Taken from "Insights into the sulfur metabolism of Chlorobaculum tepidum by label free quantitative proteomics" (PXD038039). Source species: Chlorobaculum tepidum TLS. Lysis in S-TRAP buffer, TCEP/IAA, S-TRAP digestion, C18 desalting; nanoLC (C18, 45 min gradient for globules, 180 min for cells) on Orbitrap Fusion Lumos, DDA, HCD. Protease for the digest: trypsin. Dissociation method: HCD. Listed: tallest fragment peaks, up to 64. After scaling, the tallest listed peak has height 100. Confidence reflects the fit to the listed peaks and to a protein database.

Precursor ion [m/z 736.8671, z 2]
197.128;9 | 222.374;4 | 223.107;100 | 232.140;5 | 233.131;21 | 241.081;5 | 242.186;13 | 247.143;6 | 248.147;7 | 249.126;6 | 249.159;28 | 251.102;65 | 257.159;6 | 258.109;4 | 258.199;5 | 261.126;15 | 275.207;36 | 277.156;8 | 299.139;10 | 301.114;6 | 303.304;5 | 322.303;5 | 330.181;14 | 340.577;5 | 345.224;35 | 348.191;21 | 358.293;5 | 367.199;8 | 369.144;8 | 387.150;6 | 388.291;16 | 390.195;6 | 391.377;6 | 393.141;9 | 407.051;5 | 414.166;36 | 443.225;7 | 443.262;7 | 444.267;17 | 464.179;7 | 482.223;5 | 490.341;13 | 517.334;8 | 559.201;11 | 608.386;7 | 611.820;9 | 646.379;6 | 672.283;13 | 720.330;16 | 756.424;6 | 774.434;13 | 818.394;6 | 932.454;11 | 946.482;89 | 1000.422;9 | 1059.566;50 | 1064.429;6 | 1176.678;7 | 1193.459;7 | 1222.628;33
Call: SYYLGDQEELKK
Probability: 99%
Not ruled out: none
Modifications: none; Mass error: +0.1 ppm; Backbone bonds with an ion: 8 of 11; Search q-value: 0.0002; Protein match: 2,3-bisphosphoglycerate-dependent phosphoglycerate mutase (gpmA, Q8KFC8); Taxon: Chlorobaculum tepidum; Neutral mass: 1471.720 Da; Order not shown by the fragments: S1-Y2, G5-D6
Peak labels:
- 223.107: a2
- 242.186: int LK
- 249.159: int YL-CO
- 251.102: b2
- 258.109: int QE
- 275.207: y2
- 277.156: int YL
- 301.114: int GDQ
- 387.150: int QEE
- 388.291: y3
- 414.166: b3
- 517.334: y4
- 611.820: y10++
- 646.379: y5
- 756.424: y6-H2O
- 774.434: y6
- 946.482: y8
- 1059.566: y9
- 1222.628: y10